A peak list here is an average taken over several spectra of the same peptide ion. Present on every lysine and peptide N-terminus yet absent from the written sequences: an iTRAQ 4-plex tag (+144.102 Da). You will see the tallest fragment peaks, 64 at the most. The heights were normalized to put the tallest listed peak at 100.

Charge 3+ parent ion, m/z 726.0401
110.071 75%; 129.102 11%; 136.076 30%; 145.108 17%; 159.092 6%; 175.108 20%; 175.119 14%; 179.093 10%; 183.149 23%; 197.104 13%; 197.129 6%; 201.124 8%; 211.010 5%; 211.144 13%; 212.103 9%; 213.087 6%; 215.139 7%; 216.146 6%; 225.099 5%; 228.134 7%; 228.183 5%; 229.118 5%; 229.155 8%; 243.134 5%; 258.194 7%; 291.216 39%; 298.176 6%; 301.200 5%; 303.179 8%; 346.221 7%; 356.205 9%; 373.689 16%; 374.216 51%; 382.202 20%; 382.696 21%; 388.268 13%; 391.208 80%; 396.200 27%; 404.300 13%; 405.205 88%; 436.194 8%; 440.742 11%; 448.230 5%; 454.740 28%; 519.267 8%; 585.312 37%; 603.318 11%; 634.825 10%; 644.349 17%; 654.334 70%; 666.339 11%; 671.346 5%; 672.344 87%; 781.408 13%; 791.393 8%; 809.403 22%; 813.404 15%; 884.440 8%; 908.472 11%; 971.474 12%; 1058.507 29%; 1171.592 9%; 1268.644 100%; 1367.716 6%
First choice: ASAPNSHVPLSSAFFASWR
Estimated probability: 0.99
Other possibilities: n/a
PTMs: only the fixed ones; Chemical formula: C97[13C]3H146N27[15N]O27; Calculated monoisotopic mass: 2175.0983 Da; Intensity explained: 72%; Cleavages seen: 16 of 18
Assigned peaks:
m/z 1268.644: y11
m/z 405.205: b7²⁺
m/z 672.344: b6
m/z 110.071: imm(H)
m/z 654.334: b6-H2O
m/z 374.216: b3
m/z 585.312: b5
m/z 1058.507: y9
m/z 454.740: b8²⁺
m/z 396.200: b7-H2O²⁺
m/z 183.149: int. PL-CO
m/z 809.403: b7
m/z 145.108: tag ion
m/z 644.349: a6
m/z 813.404: y6
m/z 175.119: y1
m/z 781.408: a7
m/z 211.144: int. PL
m/z 197.104: int. SH-CO
m/z 971.474: y8
m/z 666.339: y5
m/z 603.318: int. PLSSAF
m/z 908.472: b8
m/z 634.825: y11²⁺
m/z 1171.592: y10
m/z 356.205: b3-H2O
m/z 212.103: int. PN
m/z 519.267: y4
m/z 791.393: b7-H2O
m/z 884.440: y7
m/z 201.124: int. LS
m/z 303.179: b2
m/z 436.194: int. PNSH
m/z 346.221: a3
m/z 298.176: int. PLS
m/z 216.146: b1
m/z 1367.716: y12
m/z 159.092: imm(W)
m/z 197.129: int. VP
m/z 225.099: int. SH
m/z 448.230: y3

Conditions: The sample derives from Plasmodium falciparum. MS2 fragmentation method: HCD.